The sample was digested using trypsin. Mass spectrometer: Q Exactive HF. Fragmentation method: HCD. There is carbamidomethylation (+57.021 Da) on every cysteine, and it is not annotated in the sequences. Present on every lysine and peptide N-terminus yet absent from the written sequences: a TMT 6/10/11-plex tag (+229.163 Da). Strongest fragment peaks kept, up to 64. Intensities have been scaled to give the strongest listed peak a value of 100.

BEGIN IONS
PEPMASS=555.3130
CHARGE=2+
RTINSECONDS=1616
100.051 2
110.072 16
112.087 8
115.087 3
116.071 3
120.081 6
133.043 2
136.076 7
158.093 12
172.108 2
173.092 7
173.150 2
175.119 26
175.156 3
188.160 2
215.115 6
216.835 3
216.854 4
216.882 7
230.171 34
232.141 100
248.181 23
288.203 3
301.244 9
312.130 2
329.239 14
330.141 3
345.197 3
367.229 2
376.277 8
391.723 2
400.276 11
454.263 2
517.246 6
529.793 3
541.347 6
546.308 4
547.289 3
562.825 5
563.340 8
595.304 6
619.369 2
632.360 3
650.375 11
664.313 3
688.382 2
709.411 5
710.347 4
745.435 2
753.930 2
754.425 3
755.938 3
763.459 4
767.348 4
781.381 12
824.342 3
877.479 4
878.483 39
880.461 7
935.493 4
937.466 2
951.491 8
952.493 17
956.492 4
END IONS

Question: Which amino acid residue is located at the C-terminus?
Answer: Arginine (R).

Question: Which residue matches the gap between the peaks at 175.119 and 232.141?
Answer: gap=57.022; residue=glycine (G); residue mass=57.021

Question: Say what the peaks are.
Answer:
mz,ion
175.119,y1 +R
232.141,y2 +G
547.289,y5 +SLD
710.347,y6 +Y
781.381,y7 +A
329.239,b1 +V
400.276,b2 +A
563.340,b3 +Y
650.375,b4 +S
763.459,b5 +L
878.483,b6 +D
158.093,y1-NH3
215.115,y2-NH3
330.141,y3-NH3
632.360,b4-H2O
301.244,a1
546.308,precursor-H2O++
112.087,imm(R-NH3)
136.076,imm(Y)
230.171,cleaved tag

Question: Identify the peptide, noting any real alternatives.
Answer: VAYSLDGR (near certain)

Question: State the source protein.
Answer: Lactadherin (Mfge8, P70490), residues 201 to 208.

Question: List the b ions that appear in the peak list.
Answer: b1, b2, b3, b4, b5 and b6.

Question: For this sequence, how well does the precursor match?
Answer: Using the theoretical m/z of 555.3113, one obtains an error of +3.1 ppm.

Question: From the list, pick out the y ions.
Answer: y1, y2, y5, y6 and y7.